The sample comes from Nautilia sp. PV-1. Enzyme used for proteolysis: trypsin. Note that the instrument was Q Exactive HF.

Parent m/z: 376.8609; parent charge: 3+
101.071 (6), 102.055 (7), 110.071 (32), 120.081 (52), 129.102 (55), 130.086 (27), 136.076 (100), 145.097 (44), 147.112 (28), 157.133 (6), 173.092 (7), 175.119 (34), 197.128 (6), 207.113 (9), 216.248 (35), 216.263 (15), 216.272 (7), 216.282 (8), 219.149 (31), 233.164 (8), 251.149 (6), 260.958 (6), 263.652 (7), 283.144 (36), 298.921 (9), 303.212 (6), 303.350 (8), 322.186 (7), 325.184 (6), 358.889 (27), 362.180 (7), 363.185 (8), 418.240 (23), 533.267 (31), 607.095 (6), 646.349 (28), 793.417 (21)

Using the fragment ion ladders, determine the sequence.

The precursor at m/z 376.8609, charge 3+, has a neutral mass of 1127.561 Da.

Series: y; read from: C-terminus; start: water plus a proton (19.018):
y1 147.112: +128.094 = K
y2 303.212: +156.100 = R
y3 418.240: +115.028 = D
y4 533.267: +115.027 = D
y5 646.349: +113.082 = L/I
y6 793.417: +147.068 = F
Going from the last y ion to the whole peptide (MH+): 335.15 = a stretch that the mass alone does not identify

Putting the steps together: [335.15 Da]FLDDRK. This is not a full sequence. Any L could be I.

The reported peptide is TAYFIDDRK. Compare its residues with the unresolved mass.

The gap of 335.15 is TAY, calculated 335.148.
Total: 1127.561 Da calculated, 1127.561 Da from the precursor.

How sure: very high
Fragment annotation:
* 136.076 = imm Y
* 129.102 = y(1)-H2O
* 120.081 = imm F
* 145.097 = a(2)
* 533.267 = y(4)
* 147.112 = y(1)
* 646.349 = y(5)
* 130.086 = y(1)-NH3
* 418.240 = y(3)
* 793.417 = y(6)
* 173.092 = b(2)
* 303.212 = y(2)